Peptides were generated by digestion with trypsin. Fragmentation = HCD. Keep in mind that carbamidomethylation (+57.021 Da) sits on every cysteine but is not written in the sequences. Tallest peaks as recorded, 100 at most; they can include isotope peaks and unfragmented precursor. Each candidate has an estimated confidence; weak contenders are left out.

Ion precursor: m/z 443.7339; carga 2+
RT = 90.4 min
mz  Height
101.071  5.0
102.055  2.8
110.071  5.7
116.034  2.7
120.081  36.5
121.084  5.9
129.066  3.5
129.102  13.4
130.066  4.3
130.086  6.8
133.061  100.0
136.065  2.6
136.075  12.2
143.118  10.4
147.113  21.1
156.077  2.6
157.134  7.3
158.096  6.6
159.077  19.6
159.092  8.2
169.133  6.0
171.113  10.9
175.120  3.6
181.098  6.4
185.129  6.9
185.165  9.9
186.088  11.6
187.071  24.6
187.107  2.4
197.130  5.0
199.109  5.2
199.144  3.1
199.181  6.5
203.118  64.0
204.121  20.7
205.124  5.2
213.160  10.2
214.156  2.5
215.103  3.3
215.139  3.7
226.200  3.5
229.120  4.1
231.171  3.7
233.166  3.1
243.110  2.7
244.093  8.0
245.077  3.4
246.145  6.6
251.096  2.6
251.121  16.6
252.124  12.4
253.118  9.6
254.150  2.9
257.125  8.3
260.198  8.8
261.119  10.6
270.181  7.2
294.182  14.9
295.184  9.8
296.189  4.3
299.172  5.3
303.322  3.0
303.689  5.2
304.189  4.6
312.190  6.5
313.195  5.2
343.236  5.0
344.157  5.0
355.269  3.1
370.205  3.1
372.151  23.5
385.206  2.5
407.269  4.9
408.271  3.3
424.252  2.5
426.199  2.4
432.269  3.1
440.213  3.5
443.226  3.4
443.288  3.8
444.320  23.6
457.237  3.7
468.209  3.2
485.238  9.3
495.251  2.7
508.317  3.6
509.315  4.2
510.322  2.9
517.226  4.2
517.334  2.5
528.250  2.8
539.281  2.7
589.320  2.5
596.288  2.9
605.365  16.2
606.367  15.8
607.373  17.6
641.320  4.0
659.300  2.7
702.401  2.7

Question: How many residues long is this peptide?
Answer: A total of 9 residues.

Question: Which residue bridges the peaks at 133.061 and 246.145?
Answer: The residue matching the gap of 113.084 is leucine or isoleucine (L/I), residue mass 113.084.

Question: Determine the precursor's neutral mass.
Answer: The expression (m/z − 1.00728) × 2 evaluates to 885.453 Da.

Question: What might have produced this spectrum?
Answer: DAGQIVGLN
Probability: 99%

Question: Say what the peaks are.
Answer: 133.061 (y1), 246.145 (y2), 187.071 (b2), 244.093 (b3), 372.151 (b4), 485.238 (b5), 641.320 (b7), 116.034 (y1-NH3), 229.120 (y2-NH3), 385.206 (y4-NH3), 468.209 (b5-NH3), 159.077 (a2), 344.157 (a4), 457.237 (a5), 257.125 (internal AGQ), 270.181 (internal IVG), 299.172 (internal GQI), 101.071 (Q immonium)

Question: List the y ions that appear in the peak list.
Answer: y1 and y2.

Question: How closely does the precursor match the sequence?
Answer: Expected m/z 443.7351; deviation -2.6 ppm.

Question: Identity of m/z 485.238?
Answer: That's b5 at m/z 485.238, in other words the first 5 residues (DAGQI), charge 1+.